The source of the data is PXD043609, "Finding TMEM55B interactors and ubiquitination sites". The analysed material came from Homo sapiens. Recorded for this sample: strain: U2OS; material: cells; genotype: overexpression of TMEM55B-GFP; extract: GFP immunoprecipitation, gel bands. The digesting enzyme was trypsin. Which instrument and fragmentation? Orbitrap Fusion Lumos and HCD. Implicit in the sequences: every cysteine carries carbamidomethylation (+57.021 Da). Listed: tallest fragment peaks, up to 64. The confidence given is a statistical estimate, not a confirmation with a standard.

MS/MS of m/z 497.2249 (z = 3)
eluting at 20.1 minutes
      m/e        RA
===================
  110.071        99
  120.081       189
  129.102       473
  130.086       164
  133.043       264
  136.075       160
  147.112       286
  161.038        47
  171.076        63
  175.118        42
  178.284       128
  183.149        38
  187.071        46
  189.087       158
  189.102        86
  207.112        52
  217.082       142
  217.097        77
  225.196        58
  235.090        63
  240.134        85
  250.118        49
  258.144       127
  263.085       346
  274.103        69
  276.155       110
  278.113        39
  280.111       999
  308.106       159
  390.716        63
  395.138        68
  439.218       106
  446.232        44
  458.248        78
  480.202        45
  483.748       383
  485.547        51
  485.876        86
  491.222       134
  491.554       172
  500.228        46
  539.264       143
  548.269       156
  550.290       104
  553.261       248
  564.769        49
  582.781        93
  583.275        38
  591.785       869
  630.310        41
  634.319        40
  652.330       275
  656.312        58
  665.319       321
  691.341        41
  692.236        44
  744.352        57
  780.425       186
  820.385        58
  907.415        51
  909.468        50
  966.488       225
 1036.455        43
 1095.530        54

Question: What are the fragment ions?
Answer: y1+ +K 147.112, y2+ +E 276.155, y3+ +Y 439.218, y4+ +N 553.261, y5+ +V 652.330, y6+ +K 780.425, y6++ 390.716, y7+ +E 909.468, y8+ +G 966.488, y8++ 483.748, y9+ +E 1095.530, y9++ 548.269, y10++ +S 591.785, y11++ +F 665.319, b2+ +CF 308.106, b3+ +S 395.138, y1-H2O+ 129.102, y1-NH3+ 130.086, y2-H2O+ 258.144, y5-H2O+ 634.319, y7-H2O++ 446.232, y9-H2O++ 539.264, y10-H2O++ 582.781, y10-NH3++ 583.275, y11-H2O++ 656.312, b6-H2O+ 692.236, a1+ 133.043, a2+ 280.111, precursor-H2O+++ 491.222, precursor-NH3+++ 491.554, internal EG 187.071, internal SE-CO 189.087, internal SE 217.082, internal NY-CO 250.118, internal SEG 274.103, internal NY 278.113, immonium F 120.081, immonium Y 136.075

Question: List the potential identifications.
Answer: CFSEGEKVNYEK
P(correct): 99%
Close rivals: none

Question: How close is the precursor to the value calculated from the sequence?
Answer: The error is -1.8 ppm, given a calculated m/z of 497.2258.

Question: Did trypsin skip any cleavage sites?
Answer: Number missed: 1, directly after K7.

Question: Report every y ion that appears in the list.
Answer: y1, y2, y3, y4, y5, y6, y7, y8, y9, y10 and y11.